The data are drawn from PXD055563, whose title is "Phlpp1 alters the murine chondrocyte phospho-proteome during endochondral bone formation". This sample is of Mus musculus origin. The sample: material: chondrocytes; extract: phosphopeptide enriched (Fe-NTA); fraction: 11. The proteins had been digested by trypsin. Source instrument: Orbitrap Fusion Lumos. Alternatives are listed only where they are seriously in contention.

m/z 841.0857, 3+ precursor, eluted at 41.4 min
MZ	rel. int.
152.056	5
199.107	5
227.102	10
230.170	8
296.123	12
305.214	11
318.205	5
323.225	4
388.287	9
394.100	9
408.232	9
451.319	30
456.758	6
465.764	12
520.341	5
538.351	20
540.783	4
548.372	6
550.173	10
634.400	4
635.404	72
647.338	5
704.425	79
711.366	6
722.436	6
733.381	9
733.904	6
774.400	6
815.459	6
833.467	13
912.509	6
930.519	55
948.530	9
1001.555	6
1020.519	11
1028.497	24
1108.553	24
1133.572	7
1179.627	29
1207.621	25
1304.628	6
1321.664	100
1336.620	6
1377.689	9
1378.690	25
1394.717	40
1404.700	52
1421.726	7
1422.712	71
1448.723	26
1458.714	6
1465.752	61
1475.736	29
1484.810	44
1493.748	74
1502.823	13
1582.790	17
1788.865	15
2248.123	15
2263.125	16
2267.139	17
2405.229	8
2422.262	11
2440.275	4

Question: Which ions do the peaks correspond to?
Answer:
- 451.319: y1 +K[+304.2071]
- 538.351: y2 +S
- 635.404: y3 +P
- 318.205: y3^2
- 1028.497: y6 +PES[+79.9663]
- 1108.553: b7
- 1207.621: b8 +V
- 1321.664: b9 +N
- 1422.712: b10 +T
- 1493.748: b11 +A
- 520.341: y2-H2O
- 704.425: y4-H3PO4
- 833.467: y5-H3PO4
- 930.519: y6-H3PO4
- 465.764: y6-H3PO4^2
- 1001.555: y7-H3PO4
- 1304.628: b9-NH3
- 1404.700: b10-H2O
- 1475.736: b11-H2O
- 1788.865: b14-H3PO4
- 1179.627: a8
- 1394.717: a10
- 1465.752: a11
- 199.107: internal-PE-CO
- 227.102: internal-PE
- 394.100: internal-PES[+79.9663]
- 305.214: tag ion

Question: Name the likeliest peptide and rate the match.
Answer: [+304.2071]-SREQSESVNTAPES[+79.9663]PSK[+304.2071]
Chance of being right: 99%

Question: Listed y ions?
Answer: y1, y2, y3 and y6.

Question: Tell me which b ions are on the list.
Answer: b7, b8, b9, b10 and b11.